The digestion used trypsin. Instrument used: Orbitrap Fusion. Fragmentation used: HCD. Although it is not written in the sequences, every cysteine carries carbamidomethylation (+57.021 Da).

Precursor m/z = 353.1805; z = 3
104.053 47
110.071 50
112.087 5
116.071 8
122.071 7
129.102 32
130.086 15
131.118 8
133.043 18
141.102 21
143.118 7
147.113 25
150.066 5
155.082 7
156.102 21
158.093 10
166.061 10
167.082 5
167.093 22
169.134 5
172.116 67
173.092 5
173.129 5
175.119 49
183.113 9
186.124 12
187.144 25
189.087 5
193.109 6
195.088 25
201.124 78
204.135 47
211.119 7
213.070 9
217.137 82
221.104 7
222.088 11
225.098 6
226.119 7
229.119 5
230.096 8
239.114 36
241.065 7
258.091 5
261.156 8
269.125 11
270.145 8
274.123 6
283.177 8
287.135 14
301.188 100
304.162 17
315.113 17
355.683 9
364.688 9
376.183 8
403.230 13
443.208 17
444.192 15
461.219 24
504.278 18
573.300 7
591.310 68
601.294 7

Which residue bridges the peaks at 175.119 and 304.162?
It works out to 129.043, which fits glutamate (E) (residue mass 129.043).

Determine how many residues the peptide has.
9 amino acid residues.

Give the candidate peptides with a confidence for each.
DITHSTVER (99%)

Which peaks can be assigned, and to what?
- 110.071: imm(H)
- 112.087: imm(R-NH3)
- 158.093: y1-NH3
- 175.119: y1
- 201.124: a2
- 229.119: b2
- 287.135: y2-NH3
- 304.162: y2
- 355.683: y6-H2O 2+
- 364.688: y6 2+
- 403.230: y3
- 504.278: y4
- 573.300: y5-H2O
- 591.310: y5

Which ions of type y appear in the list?
y1, y2, y3, y4, y5 and y6.

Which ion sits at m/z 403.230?
m/z 403.230 is labelled y3, which refers to the last 3 residues (VER), charge 1+.

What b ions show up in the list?
b2.